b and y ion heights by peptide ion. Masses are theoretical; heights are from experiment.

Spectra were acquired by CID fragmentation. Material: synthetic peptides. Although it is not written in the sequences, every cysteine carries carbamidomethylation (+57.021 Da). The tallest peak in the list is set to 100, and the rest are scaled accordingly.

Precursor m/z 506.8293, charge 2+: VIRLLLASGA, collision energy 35
147.076	7	y2
213.160	4	b2
234.108	44	y3
305.146	39	y4
369.261	10	b3
390.279	3	b7^2
400.753	1	y8^2
418.230	64	y5
433.795	38	b8^2
462.305	80	b9^2
482.345	5	b4
531.314	4	y6
595.429	65	b5
644.398	9	y7
708.513	84	b6
779.550	100	b7
800.499	13	y8
866.582	40	b8
923.604	4	b9

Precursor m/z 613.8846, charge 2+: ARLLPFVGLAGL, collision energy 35
189.123	2	y2
260.160	8	y3
341.230	2	b3
373.245	2	y4
427.766	3	b8^2
430.266	15	y5
454.314	37	b4
484.308	30	b9^2
519.827	100	b10^2
529.334	10	y6
548.337	83	b11^2
551.366	2	b5
578.366	2	y11^2
698.435	8	b6
773.456	36	y8
797.503	29	b7
854.525	10	b8
967.609	25	b9
1038.646	12	b10
1095.667	7	b11

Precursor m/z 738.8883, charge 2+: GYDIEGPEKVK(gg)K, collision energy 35
221.092	3	b2
336.119	29	b3
389.251	18	y2
421.758	8	y6^2
449.203	5	b4
450.269	17	y7^2
488.319	11	y3
514.790	9	y8^2
571.332	59	y9^2
578.246	9	b5
616.414	15	y4
628.846	18	y10^2
635.267	3	b6
665.836	9	b11^2
710.378	9	y11^2
745.457	1	y5
842.509	33	y6
861.362	4	b8
899.531	100	y7
989.457	3	b9
1028.573	37	y8
1088.526	17	b10
1141.658	3	y9
1256.684	3	y10
1330.664	17	b11

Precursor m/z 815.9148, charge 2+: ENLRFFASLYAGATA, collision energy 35
244.093	1	b2
319.161	2	y4
390.198	9	y5
513.278	3	b4
539.788	2	b9^2
553.262	18	y6
621.319	4	b10^2
656.838	10	b11^2
660.346	5	b5
666.346	8	y7
685.349	29	b12^2
694.372	1	y13^2
720.867	79	b13^2
751.394	5	y14^2
753.378	26	y8
771.391	100	b14^2
807.415	48	b6
824.415	1	y9
878.452	17	b7
965.484	10	b8
971.483	3	y10
1078.568	35	b9
1118.552	2	y11
1241.631	30	b10
1312.668	23	b11
1369.690	5	b12
1440.727	12	b13

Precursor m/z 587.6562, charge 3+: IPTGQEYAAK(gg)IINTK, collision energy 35
211.144	6	b2
248.160	17	y2
294.689	2	y5^2
312.192	8	b3
362.203	52	y3
369.213	2	b4
415.758	44	y6^2
451.277	58	y7^2
475.287	73	y4
486.795	29	y8^2
497.272	8	b5
568.327	100	y9^2
626.314	21	b6
632.848	8	y10^2
643.841	12	b11^2
696.878	12	y11^2
700.383	21	b12^2
725.388	25	y12^2
757.404	12	b13^2
775.912	56	y13^2
789.378	40	b7
807.928	17	b14^2
824.439	90	y14^2
830.509	29	y6
860.415	38	b8
901.547	19	y7
931.452	31	b9
972.584	6	y8
1135.647	2	y9

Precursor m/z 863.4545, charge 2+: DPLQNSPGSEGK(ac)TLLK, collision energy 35
260.197	1	y2
326.171	7	b3
373.281	3	y3
454.230	16	b4
474.329	9	y4
536.306	5	y10^2
568.273	12	b5
579.822	1	y11^2
626.794	1	b12^2
636.843	8	y12^2
644.434	3	y5
655.305	43	b6
700.873	8	y13^2
701.456	18	y6
752.357	1	b7
757.415	15	y14^2
790.402	2	b15^2
805.941	11	y15^2
809.379	3	b8
830.498	7	y7
896.411	2	b9
917.530	3	y8
974.552	6	y9
1025.453	5	b10
1071.604	100	y10
1082.475	1	b11
1158.636	36	y11
1252.580	6	b12
1272.679	43	y12
1353.628	4	b13
1400.738	6	y13
1466.712	5	b14
1513.822	1	y14
1579.796	6	b15

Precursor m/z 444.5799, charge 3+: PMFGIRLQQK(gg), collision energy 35
229.101	19	b2
261.156	23	y1
315.682	2	y4^2
351.691	6	b6^2
376.169	6	b3
389.214	7	y2
393.733	5	y5^2
408.233	7	b7^2
433.190	17	b4
450.275	5	y6^2
472.263	10	b8^2
478.785	9	y7^2
517.273	2	y3
536.292	39	b9^2
546.274	8	b5
552.320	100	y8^2
617.840	24	y9^2
630.357	2	y4
702.376	2	b6
786.458	1	y5
943.518	1	b8

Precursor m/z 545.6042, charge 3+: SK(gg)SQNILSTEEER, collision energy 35
175.119	2	y1
304.162	6	y2
330.177	10	b2
332.151	4	y5^2
375.667	11	y6^2
386.701	71	b6^2
417.209	6	b3
432.209	17	y7^2
433.204	23	y3
443.243	100	b7^2
486.759	22	b8^2
488.751	3	y8^2
537.283	3	b9^2
562.247	21	y4
601.804	13	b10^2
653.318	4	y11^2
659.311	24	b5
663.294	26	y5
666.326	6	b11^2
730.847	4	b12^2
750.326	92	y6
772.395	35	b6
774.387	1	y12^2
863.411	51	y7
885.479	10	b7
972.511	1	b8